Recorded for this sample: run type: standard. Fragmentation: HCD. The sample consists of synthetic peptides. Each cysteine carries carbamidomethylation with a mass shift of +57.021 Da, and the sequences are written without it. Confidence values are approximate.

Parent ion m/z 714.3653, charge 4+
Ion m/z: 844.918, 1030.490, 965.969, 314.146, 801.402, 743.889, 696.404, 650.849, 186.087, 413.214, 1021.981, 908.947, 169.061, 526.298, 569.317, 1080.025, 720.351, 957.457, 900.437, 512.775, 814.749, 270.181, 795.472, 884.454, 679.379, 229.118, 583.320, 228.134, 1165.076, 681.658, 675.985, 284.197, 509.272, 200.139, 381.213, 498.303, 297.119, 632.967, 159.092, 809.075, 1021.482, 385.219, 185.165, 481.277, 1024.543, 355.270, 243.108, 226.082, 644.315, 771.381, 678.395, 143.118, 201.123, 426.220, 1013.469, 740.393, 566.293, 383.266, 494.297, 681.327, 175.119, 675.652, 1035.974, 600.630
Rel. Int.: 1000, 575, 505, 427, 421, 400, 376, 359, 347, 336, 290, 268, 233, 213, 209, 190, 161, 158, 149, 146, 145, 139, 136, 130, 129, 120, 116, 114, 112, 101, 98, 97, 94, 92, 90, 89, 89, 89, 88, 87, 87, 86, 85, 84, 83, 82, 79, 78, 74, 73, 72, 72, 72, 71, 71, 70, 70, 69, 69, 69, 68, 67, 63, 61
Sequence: GQQVLGLVENQSDWYLGNLWKNHR
Confidence in the match: high
Chemical formula: C128H192N38O37
Calculated mass: 2853.4311 Da
Interpreted peaks: imm. W at 159.092; b2-NH3 at 169.061; y1 at 175.119; b2 at 186.087; int(QV-CO) at 200.139; int(VE-CO) at 201.123; int(QV) at 228.134; int(VE) at 229.118; int(NQ) at 243.108; int(VLG) at 270.181; int(LGL) at 284.197; b3-NH3 at 297.119; b3 at 314.146; int(VLGL) at 383.266; a4 at 385.219; b4 at 413.214; y3 at 426.220; a5 at 498.303; b5-NH3 at 509.272; y8++ at 512.775; b5 at 526.298; b6-NH3 at 566.293; y9++ at 569.317; b6 at 583.320; y15+++ at 644.315; y10++ at 650.849; b7-H2O at 678.395; b7-NH3 at 679.379; b7 at 696.404; y17+++ at 720.351; y5 at 740.393; y11++ at 743.889; b8 at 795.472; y12++ at 801.402; y20+++ at 814.749; y13++ at 844.918; y14-NH3++ at 900.437; y14++ at 908.947; y15-NH3++ at 957.457; y15++ at 965.969; y16-H2O++ at 1021.482; y16-NH3++ at 1021.981; y8 at 1024.543; y16++ at 1030.490; y17++ at 1080.025; y19++ at 1165.076